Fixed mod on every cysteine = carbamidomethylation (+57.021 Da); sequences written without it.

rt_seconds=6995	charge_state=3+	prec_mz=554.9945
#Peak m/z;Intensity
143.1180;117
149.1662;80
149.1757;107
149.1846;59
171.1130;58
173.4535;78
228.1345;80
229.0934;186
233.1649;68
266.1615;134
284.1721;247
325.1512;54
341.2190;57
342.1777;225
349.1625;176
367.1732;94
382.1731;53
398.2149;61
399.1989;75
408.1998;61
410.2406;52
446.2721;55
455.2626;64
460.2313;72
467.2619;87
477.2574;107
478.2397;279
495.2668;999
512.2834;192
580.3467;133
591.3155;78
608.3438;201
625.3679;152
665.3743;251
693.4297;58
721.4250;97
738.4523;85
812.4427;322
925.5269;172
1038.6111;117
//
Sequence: LGINNILLFGIPNHK
Confidence in the match: confident
Other contenders: none
Modified residues: none
Elemental formula: C78H127N21O19
Theoretical neutral mass: 1661.9617 Da
Error: -0.0 ppm
Share of listed intensity explained: 75%
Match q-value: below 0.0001
Protein match: Delta-aminolevulinic acid dehydratase (hemB, D5RD86)
Position in protein: 68-82
Organism: Fusobacterium nucleatum
Order not fixed by the main ion series: L1-G2, I3-N5, G10-I11, H14-K15
Assignments: 495.2668 = y4, 812.4427 = y7, 478.2397 = y4-NH3, 665.3743 = y6, 284.1721 = y2, 342.1777 = internal INN, 512.2834 = b5, 229.0934 = internal NN, 349.1625 = internal PNH, 925.5269 = y8, 625.3679 = b6, 266.1615 = y2-H2O, 1038.6111 = y9, 143.1180 = a2, 477.2574 = y4-H2O, 721.4250 = b7-NH3, 738.4523 = b7, 228.1345 = internal IN, 399.1989 = internal GINN, 455.2626 = internal INNI, 398.2149 = y3, 171.1130 = b2, 341.2190 = internal NIL

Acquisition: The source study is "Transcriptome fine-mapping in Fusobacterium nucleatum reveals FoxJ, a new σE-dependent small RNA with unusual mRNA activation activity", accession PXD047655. The sample comes from Fusobacterium nucleatum subsp. nucleatum ATCC 23726. Sample conditions: strain: ATCC 23726; material: cells; genome: NZ_CP028109.1. The protease here was trypsin. Fragmentation by HCD; spectra measured on Orbitrap Fusion.